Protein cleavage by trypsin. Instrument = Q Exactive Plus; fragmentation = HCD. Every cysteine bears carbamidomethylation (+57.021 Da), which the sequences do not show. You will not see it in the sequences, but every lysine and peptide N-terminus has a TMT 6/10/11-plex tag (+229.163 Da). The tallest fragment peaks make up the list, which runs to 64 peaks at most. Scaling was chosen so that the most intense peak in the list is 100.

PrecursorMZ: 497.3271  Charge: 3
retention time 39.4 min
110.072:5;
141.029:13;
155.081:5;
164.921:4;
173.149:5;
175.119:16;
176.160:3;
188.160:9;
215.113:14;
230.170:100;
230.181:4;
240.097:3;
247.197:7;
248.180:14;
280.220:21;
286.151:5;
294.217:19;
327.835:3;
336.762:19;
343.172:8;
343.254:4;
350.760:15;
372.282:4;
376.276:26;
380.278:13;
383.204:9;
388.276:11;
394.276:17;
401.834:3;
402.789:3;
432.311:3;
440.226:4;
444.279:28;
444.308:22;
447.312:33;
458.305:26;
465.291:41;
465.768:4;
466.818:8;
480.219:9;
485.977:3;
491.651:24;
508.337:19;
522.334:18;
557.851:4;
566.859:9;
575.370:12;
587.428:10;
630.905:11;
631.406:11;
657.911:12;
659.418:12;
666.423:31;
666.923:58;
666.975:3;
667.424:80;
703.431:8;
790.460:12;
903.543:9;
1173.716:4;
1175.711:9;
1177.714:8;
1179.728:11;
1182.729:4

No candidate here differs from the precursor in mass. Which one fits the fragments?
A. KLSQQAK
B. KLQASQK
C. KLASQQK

Candidate A, KLSQQAK.

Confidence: very high
Marked peaks: 230.170: tag ion, 447.312: y2, 458.305: b4^2, 376.276: y1, 491.651: precursor-NH3^3, 294.217: b1^2, 522.334: b5^2, 394.276: b3^2, 350.760: b2^2, 790.460: y5, 575.370: y3, 587.428: b1, 903.543: y6, 703.431: y4, 557.851: b6^2